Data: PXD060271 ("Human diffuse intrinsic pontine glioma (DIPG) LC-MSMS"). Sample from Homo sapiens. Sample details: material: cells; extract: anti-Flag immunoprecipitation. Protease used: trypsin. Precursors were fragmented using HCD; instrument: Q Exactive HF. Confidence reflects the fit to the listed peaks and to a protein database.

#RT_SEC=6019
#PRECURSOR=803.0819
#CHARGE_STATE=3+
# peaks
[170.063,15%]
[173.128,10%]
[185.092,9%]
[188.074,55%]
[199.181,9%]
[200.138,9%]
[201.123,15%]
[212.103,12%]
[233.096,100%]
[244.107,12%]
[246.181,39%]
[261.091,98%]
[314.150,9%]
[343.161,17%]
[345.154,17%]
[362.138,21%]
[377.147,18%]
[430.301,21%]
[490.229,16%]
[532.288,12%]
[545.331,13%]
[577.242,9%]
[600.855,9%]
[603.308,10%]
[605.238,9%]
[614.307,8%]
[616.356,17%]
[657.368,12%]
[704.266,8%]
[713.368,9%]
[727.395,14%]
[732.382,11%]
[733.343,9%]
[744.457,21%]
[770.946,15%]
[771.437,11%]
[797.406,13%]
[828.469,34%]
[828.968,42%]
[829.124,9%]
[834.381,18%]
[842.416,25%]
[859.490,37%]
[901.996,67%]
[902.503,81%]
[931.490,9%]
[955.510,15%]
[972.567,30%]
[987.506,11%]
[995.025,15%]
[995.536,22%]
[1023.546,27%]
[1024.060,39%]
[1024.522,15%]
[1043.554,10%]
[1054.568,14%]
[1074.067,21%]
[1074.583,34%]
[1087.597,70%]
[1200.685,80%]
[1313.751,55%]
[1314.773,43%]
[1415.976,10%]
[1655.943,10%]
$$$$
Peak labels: y2 +VK = 246.18 | y4 +AI = 430.30 | y5 +D = 545.33 | y6 +A = 616.36 | y7 +K = 744.46 | y8 +D = 859.49 | y9 +I = 972.57 | y10 +D = 1087.60 | y11 +L = 1200.69 | y11++ = 600.86 | y12 +L = 1313.75 | y14++ +NL = 770.95 | y15 +D = 1655.94 | y15++ = 828.47 | y16++ +F = 902.00 | y17++ +W = 995.03 | y18++ +G = 1023.55 | y19++ +T = 1074.07 | b2 +ME = 261.09 | b3 +T = 362.14 | b5 +GW = 605.24 | a2 = 233.10 | a5 = 577.24 | prec-NH3+++ = 797.41 | internal-KA = 200.14 | internal-GW = 244.11 | internal-DNL = 343.16 | internal-TGW = 345.15 | internal-FDN = 377.15 | internal-FDNL = 490.23 | y15++ iso1 = 828.97 | y16++ iso1 = 902.50
Plausible peptides:
1. METGWFDNLLLDIDKADAIVK: 0.99
Mods: none; Formula: C109H171N25O34S; Theoretical neutral mass: 2406.2141 Da; Error: +4.1 ppm; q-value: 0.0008; From protein: Serrate RNA effector molecule homolog (SRRT, Q9BXP5); Position in protein: 228-248; Protein's organism: Homo sapiens; Precursor neutral mass: 2406.224 Da; Peptide ends: one end was not made by the enzyme